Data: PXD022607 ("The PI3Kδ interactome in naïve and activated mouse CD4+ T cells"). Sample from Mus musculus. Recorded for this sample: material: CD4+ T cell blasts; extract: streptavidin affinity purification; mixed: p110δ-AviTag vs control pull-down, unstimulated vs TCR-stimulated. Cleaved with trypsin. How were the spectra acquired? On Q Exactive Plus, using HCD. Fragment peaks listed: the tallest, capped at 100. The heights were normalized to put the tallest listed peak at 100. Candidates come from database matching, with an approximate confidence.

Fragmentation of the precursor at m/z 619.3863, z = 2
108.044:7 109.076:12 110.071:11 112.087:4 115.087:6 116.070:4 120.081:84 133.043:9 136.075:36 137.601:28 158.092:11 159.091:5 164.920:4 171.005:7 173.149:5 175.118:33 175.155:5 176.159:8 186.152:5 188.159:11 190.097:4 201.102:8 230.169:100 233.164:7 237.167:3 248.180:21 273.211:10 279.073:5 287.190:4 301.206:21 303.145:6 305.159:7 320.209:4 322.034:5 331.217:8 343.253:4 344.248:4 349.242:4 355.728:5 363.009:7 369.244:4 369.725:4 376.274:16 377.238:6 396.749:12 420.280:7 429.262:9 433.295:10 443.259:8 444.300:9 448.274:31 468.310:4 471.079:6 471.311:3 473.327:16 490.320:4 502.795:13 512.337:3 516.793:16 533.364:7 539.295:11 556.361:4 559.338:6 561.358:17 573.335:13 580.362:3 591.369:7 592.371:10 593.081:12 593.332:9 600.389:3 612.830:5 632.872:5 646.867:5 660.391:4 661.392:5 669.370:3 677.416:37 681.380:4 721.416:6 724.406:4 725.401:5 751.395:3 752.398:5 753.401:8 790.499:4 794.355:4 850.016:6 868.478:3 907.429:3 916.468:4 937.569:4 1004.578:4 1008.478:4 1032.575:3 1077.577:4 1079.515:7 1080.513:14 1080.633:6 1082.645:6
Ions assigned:
m/z 376.274: y(1) +K[+229.1629]
m/z 433.295: y(2) +G
m/z 580.362: y(3) +F
m/z 677.416: y(4) +P
m/z 790.499: y(5) +L
m/z 937.569: y(6) +F
m/z 301.206: b(1) +[+229.1629]-A
m/z 448.274: b(2) +F
m/z 561.358: b(3) +L
m/z 660.391: y(4)-NH3
m/z 273.211: a(1)
m/z 420.280: a(2)
m/z 533.364: a(3)
m/z 120.081: immonium F
m/z 230.169: whole tag
Assignment: [+229.1629]-AFLPFGK[+229.1629]
Confidence: almost certain, 98%
Molecular formula: C56[13C]8H98N10[15N]2O12
Theoretical neutral mass: 1236.7636 Da
Backbone bonds with an ion: 6 of 6
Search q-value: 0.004
Precursor neutral mass: 1236.758 Da
Order taken from the database: none